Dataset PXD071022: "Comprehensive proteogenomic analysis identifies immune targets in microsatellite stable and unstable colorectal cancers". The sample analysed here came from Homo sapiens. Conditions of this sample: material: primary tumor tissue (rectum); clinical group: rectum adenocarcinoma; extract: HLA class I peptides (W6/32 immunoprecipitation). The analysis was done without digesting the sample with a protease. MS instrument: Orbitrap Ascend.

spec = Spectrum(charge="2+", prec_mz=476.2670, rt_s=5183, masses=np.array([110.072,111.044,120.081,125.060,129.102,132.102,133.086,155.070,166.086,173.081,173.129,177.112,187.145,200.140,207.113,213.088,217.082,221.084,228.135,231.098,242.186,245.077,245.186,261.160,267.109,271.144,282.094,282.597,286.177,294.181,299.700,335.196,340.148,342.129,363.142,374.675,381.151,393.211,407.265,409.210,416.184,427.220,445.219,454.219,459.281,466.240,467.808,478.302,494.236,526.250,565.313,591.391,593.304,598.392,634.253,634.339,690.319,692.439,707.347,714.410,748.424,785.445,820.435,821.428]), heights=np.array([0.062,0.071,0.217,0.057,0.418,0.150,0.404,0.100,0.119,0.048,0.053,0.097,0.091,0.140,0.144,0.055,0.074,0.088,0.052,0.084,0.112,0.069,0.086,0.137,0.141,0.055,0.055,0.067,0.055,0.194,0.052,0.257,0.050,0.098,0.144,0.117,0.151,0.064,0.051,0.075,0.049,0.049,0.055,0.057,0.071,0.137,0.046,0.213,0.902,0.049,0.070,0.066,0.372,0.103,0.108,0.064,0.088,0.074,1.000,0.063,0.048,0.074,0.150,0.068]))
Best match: HENIVNLL
Certainty: medium
Lower-ranked matches: HENLVNLL - very low; HENLVNLI - very low
Leucine and isoleucine cannot be told apart here.
Matched peaks under the best match: y1 = 132.10; y2 = 245.19; b2 = 267.11; b3 = 381.15; b4 = 494.24; b5 = 593.30; b6 = 707.35; b7 = 820.44; b3-H2O = 363.14; b6-NH3 = 690.32; a4 = 466.24; a5 = 565.31; imm. H = 110.07